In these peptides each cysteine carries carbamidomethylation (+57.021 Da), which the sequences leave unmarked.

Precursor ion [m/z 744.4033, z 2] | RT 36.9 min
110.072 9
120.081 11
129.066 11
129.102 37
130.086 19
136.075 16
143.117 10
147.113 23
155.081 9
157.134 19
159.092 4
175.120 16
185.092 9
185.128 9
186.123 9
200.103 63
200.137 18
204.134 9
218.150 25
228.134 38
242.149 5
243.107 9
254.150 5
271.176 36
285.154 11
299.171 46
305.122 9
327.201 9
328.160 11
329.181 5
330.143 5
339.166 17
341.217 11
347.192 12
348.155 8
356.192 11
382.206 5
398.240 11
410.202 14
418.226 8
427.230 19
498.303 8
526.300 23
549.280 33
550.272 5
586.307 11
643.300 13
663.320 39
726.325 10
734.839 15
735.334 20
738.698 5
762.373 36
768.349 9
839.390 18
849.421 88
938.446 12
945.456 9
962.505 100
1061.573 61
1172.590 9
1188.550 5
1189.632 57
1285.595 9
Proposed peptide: GIGAQVIPSQQFSR - 90%
Modifications: none | Calculated mass: 1486.7892 Da | Precursor mass error: +1.9 ppm | Bonds covered: 6 of 13 | Source protein: Uncharacterized protein (PSYICH_LOCUS6127, A0A9P0CV51) | Residues: 89-102 | Organism: Psylliodes chrysocephalus | Termini: one end was not made by the enzyme
Fragment matches: imm F 120.081, internal-GA 129.066, a(2) 143.117, y(1) 175.120, internal-PS 185.092, internal-AQ 200.103, a(3) 200.137, b(3) 228.134, internal-IGA 242.149, a(4) 271.176, b(4) 299.171, internal-QVI 341.217, internal-GAQV 356.192, b(5)-NH3 410.202, b(5) 427.230, a(6) 498.303, b(6) 526.300, y(7) 849.421, y(8) 962.505, y(9) 1061.573, y(10) 1189.632

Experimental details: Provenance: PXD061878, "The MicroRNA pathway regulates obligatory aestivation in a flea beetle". Taxonomy: Psylliodes chrysocephalus. The study asks whether the microRNA pathway regulates obligatory summer dormancy (aestivation) in the cabbage stem flea beetle. Female adults fed dsRNA against Dicer-1 and Drosha, or control dsRNA against GFP, were sampled before aestivation (5 days) and during aestivation (15 days), with controls also at 30 days. Whole-body proteomes were compared by label-free quantification. Recorded for this sample: material: whole body, adult females (pool of 4). Proteins were subjected to digestion with trypsin. Acquired on Q Exactive with HCD.